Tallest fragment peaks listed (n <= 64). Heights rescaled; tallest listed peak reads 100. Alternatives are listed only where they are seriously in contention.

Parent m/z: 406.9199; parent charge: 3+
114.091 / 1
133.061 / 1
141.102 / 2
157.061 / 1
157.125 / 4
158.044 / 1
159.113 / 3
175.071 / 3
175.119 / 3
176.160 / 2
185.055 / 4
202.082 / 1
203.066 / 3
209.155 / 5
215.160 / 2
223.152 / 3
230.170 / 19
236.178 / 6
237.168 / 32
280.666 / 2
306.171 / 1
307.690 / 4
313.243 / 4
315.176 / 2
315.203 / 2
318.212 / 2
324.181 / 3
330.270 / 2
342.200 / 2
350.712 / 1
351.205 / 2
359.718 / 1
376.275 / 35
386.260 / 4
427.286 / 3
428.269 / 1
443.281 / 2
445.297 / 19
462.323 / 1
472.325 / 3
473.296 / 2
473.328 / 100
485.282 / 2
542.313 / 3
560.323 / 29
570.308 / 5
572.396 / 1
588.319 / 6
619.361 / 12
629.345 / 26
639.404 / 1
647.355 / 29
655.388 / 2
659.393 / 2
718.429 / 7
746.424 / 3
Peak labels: y1 376.275 | y2 473.328 | y2²⁺ 237.168 | y3 572.396 | b2 445.297 | b2²⁺ 223.152 | b3 560.323 | b3²⁺ 280.666 | b4 647.355 | b4²⁺ 324.181 | b5 746.424 | b2-H2O 427.286 | b2-NH3 428.269 | b3-H2O 542.313 | b4-H2O 629.345 | b4-H2O²⁺ 315.176 | a4 619.361 | a5 718.429 | internal DS-CO 175.071 | internal DS-H2O 185.055 | internal DS 203.066 | internal K[TMT6plex]DSV 659.393 | cleaved tag 230.170
Leading candidate: SK[TMT6plex]DSVPK[TMT6plex]
Assignment confidence: very likely
Also possible: -
Mods: a TMT 6/10/11-plex tag on K2 and a TMT 6/10/11-plex tag on K7
Elemental formula: C48[13C]8H97N11[15N]2O16
Theoretical neutral mass: 1217.7385 Da
Precursor error: -0.5 ppm
Share of listed intensity explained: 81%
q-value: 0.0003
Residues the ladder does not order: S1-K2

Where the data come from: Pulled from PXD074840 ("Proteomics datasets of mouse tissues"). The sample was sourced from Mus musculus. Sample conditions: strain: C57BL/6N; sex: male and female mixed in TMT set. The proteins underwent trypsin digestion. The instrument in this experiment was Orbitrap Exploris 240; ions were fragmented by HCD.